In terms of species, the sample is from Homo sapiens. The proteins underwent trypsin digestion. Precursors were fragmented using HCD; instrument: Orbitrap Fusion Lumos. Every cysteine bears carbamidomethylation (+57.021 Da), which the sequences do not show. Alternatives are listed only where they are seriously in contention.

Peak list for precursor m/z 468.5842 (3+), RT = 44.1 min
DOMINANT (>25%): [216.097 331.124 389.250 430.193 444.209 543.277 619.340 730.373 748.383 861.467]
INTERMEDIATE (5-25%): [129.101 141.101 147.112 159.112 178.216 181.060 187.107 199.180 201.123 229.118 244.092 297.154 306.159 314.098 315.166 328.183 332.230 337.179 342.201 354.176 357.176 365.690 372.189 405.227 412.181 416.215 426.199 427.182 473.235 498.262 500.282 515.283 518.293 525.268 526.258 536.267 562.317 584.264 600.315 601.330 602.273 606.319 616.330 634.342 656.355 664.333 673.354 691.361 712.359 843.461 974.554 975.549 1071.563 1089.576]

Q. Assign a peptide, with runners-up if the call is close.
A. VSQDLIETEK[GG]K 99%

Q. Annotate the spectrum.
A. 129.101 y1-H2O+, 147.112 y1+, 159.112 a2+, 187.107 b2+, 201.123 DL-CO internal, 216.097 SQ internal, 229.118 DL internal, 244.092 QD internal, 297.154 b3-H2O+, 315.166 b3+, 331.124 SQD internal, 342.201 DLI internal, 354.176 EK[GG]-H2O internal, 357.176 QDL internal, 365.690 y5-H2O++, 372.189 EK[GG] internal, 389.250 y2+, 412.181 b4-H2O+, 430.193 b4+, 444.209 SQDL internal, 473.235 TEK[GG] internal, 500.282 y3-H2O+, 515.283 a5+, 518.293 y3+, 525.268 b5-H2O+, 543.277 b5+, 600.315 y9-H2O++, 601.330 y4-H2O+, 619.340 y4+, 656.355 b6+, 730.373 y5-H2O+, 748.383 y5+, 843.461 y6-H2O+, 861.467 y6+, 974.554 y7+, 975.549 y7+ iso1, 1071.563 y8-H2O+, 1089.576 y8+

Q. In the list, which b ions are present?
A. b2, b3, b4, b5 and b6.